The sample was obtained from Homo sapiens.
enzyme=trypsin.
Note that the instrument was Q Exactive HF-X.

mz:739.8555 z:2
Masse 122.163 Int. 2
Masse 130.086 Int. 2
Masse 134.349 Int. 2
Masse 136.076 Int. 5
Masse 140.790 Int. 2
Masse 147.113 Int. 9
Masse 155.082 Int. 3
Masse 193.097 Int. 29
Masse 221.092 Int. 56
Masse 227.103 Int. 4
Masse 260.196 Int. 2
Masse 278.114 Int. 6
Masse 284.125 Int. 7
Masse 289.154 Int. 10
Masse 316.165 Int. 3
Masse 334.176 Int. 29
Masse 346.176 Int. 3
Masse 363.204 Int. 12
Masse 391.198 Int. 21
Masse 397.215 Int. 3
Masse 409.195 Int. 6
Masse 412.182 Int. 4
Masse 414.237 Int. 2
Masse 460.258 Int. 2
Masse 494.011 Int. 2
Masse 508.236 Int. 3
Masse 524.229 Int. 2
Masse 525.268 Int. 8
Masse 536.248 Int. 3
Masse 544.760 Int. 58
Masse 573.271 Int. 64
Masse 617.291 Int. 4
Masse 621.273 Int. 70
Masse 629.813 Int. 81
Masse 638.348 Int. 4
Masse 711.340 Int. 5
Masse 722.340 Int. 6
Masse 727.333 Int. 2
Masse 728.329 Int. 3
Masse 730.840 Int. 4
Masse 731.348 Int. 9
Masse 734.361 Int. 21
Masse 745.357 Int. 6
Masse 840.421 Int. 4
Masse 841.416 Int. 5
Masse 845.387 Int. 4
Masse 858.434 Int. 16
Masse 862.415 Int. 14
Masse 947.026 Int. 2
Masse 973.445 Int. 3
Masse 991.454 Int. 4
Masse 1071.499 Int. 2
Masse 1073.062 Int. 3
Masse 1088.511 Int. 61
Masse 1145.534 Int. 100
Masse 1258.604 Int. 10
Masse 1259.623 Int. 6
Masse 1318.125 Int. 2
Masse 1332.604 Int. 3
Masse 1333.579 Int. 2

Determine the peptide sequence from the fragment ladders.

Precursor neutral mass is 1477.696 Da (m/z 739.8555, charge state 2+).

y ions read from the C-terminal end; the starting point is water plus a proton (19.018):
y1 147.113: +128.095 = K
y2 260.196: +113.083 = L/I
y3 409.195: +148.999 = C(+45.99)
y5 621.273: +212.078 = a gap (could be D + P, in either order)
y6 734.361: +113.088 = L/I
y7 862.415: +128.054 = Q
y8 991.454: +129.039 = E
y9 1088.511: +97.057 = P
y10 1145.534: +57.023 = G
y11 1258.604: +113.070 = L/I
What remains between the final y ion and the whole peptide (MH+)? 220.10 = a gap (could be G + Y, in either order)

b ions read from the N-terminal end; the starting point is a proton (1.007):
b2 221.092: +220.085 = a gap (could be G + Y, in either order)
b3 334.176: +113.084 = L/I
b4 391.198: +57.022 = G
b6 617.291: +226.093 = a gap (could be E + P, in either order)
b7 745.357: +128.066 = Q
b8 858.434: +113.077 = L/I
b(n) 1332.604: +474.170 = a gap of unknown composition
From the last b ion to the whole peptide (MH+, less water): 128.09 = K

These singly charged ions give only part of the sequence: (220.085 Da)LGPEQL(212.078 Da)C(mmts)LK. Mass does not tell L from I, so L stands for either.

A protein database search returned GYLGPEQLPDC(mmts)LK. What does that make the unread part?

220.085 Da is GY, whose residues add up to 220.085.
212.078 Da is PD, whose residues add up to 212.080.
Its calculated mass is 1477.695 Da, and the precursor gives 1477.696.

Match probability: 0.99
Assigned peaks: {"y1": 147.11, "y2": 260.20, "y3": 409.20, "y5": 621.27, "y6": 734.36, "y7": 862.42, "y8": 991.45, "y9": 1088.51, "y9++": 544.76, "y10": 1145.53, "y10++": 573.27, "y11": 1258.60, "y11++": 629.81, "y12++": 711.34, "b2": 221.09, "b3": 334.18, "b4": 391.20, "b6": 617.29, "b7": 745.36, "b8": 858.43, "b12": 1332.60, "y1-NH3": 130.09, "y7-NH3": 845.39, "y8-H2O": 973.45, "y9-NH3++": 536.25, "b3-H2O": 316.17, "b7-H2O": 727.33, "b7-NH3": 728.33, "b8-H2O": 840.42, "b8-NH3": 841.42, "a2": 193.10, "a4": 363.20, "p-H2O++": 730.84, "p-NH3++": 731.35, "int. GP": 155.08, "int. PE": 227.10, "int. GPE": 284.13, "int. GPEQ": 412.18, "immonium Y": 136.08}